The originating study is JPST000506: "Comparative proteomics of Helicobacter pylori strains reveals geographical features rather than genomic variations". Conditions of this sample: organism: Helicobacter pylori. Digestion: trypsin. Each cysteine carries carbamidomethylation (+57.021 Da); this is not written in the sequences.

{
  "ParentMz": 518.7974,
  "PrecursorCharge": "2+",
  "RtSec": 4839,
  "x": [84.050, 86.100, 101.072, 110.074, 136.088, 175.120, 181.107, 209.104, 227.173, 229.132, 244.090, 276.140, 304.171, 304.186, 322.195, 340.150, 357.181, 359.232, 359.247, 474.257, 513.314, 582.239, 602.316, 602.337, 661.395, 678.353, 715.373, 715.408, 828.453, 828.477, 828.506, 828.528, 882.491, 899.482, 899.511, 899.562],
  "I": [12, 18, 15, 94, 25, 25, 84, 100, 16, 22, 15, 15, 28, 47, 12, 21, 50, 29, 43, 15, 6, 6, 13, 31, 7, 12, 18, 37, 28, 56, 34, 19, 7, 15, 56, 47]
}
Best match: HAILQDIAR
Confidence in the match: tentative, 50%
Runners-up: HALLQDIAR - tentative, 50%
Mass alone cannot separate the I and L versions.
Measured neutral mass: 1035.580 Da
Peak annotations (top candidate): 175.120 y1, 359.247 y3, 602.316 y5, 715.408 y6, 828.506 y7, 209.104 b2, 678.353 b6, 229.132 y2-NH3, 882.491 y8-NH3, 304.171 b3-H2O, 181.107 a2, 357.181 int LQD, 101.072 immonium Q, 110.074 immonium H